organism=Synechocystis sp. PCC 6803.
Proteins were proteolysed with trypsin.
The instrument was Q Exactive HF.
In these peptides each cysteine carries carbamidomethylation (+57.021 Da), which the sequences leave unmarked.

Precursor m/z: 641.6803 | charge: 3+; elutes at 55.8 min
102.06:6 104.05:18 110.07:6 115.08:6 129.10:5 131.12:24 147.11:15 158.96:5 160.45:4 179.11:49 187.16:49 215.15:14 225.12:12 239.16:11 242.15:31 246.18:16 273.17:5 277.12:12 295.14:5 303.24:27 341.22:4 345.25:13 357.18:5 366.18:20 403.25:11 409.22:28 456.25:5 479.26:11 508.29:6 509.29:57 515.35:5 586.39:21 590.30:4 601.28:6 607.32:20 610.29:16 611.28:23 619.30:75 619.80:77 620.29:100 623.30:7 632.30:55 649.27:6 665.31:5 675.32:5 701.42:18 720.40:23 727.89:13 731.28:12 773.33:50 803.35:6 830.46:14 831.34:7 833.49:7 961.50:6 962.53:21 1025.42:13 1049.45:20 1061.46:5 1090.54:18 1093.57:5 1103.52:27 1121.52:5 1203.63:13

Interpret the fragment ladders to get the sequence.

For precursor m/z 641.6803 and charge 3+: neutral mass 1922.019 Da.

y ladder from the C-terminus, baseline water + proton = 19.018:
y1 147.11: +128.09 = K
y2 246.18: +99.07 = V
y3 345.25: +99.07 = V
y5 515.35: +170.10 = possibly A + V, or G + L/I (order not shown)
y6 586.39: +71.04 = A
y7 701.42: +115.03 = D
y8 830.46: +129.04 = E
y9 961.50: +131.04 = M
y10 1090.54: +129.04 = E
y11 1203.63: +113.09 = L/I
Whole peptide (MH+) minus the last y ion: 719.40 = a gap, left open

b ladder as read from the N-terminus, with a proton (1.007) as the base:
b2 242.15: +241.14 = possibly L/I + Q (order not shown)
b3 341.22: +99.07 = V
b5 607.32: +266.10 = possibly E + H (order not shown)
b6 720.40: +113.08 = L/I
b7 833.49: +113.09 = L/I
b8 962.53: +129.04 = E
b9 1093.57: +131.04 = M

Partial sequence: [241.14]V[266.10]LLEMEDA[170.10]VVK. Any L could be I.

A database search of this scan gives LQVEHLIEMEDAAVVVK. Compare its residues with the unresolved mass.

LQ weighs 241.143, for the gap of 241.14.
EH weighs 266.102, for the gap of 266.10.
AV weighs 170.106, for the gap of 170.10.
The whole peptide comes to 1922.018 Da, against 1922.019 measured.

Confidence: secure
Peak identities:
- Imm-E, 102.06
- Imm-M, 104.05
- Imm-H, 110.07
- y1-H2O, 129.10
- y1, 147.11
- b2-NH3, 225.12
- b2, 242.15
- y2, 246.18
- b3, 341.22
- y3, 345.25
- QVE internal, 357.18
- VEH internal, 366.18
- VEHL internal, 479.26
- y5, 515.35
- y6, 586.39
- b5-NH3, 590.30
- b5, 607.32
- y7, 701.42
- b6, 720.40
- y8, 830.46
- b7, 833.49
- y9, 961.50
- b8, 962.53
- y10, 1090.54
- b9, 1093.57
- y11, 1203.63